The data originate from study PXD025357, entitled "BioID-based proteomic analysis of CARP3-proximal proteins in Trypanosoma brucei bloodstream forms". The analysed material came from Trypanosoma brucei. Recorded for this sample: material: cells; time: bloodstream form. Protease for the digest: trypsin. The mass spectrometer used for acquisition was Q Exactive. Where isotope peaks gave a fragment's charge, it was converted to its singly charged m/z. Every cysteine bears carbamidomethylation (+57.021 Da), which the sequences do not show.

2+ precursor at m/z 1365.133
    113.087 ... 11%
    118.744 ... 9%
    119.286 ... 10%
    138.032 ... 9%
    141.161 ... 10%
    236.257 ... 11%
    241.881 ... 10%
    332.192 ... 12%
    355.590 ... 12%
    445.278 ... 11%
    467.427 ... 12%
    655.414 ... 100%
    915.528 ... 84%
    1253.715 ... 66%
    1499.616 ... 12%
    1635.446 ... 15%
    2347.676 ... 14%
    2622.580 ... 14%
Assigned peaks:
| m/z | ion |
|---|---|
| 655.414 | y6 |
| 915.528 | y8 |
| 1253.715 | y11 |
| 332.192 | y3 |
| 445.278 | y4 |
Candidate peptides:
#1 GDEGDAIDDGEECIPLQPYPLLNAK: 60%
Neutral mass: 2728.251 Da